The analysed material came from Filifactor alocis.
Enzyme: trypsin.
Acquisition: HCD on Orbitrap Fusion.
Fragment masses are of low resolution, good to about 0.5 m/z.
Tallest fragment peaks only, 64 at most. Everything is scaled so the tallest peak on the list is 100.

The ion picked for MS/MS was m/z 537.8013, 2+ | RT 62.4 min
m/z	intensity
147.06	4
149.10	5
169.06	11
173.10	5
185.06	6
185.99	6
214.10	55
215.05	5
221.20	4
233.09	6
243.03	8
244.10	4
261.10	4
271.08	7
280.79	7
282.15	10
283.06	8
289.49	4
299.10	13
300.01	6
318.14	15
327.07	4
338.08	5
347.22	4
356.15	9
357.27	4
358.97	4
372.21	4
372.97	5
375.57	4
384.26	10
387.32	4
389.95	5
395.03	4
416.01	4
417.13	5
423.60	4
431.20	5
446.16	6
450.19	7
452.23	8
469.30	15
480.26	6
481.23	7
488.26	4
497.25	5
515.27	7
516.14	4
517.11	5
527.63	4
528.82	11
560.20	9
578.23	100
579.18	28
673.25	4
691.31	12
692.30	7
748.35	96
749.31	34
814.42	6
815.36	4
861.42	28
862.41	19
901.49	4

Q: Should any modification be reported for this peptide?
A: No.

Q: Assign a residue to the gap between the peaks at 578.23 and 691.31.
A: Spacing 113.08 -> leucine or isoleucine (L/I), residue mass 113.08.

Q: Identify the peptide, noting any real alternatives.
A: GGVLGLPYGGGK
Match confidence: 99%

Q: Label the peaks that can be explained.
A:
147.06  y1
214.10  b3
261.10  y3
299.10  a4
318.14  y4
327.07  b4
356.15  a5
384.26  b5
469.30  a6
481.23  y5
497.25  b6
528.82  p-H2O^2+
560.20  y6-H2O
578.23  y6
579.18  y6 iso1
691.31  y7
748.35  y8
749.31  y8 iso1
814.42  b9
815.36  b9 iso1
861.42  y9
862.41  y9 iso1

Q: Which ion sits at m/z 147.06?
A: The ion at m/z 147.06 is y1, corresponding to the last residue (K), charge 1+.

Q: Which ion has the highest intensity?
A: m/z 578.23 is due to y6, that is, the last 6 residues (PYGGGK), charge 1+.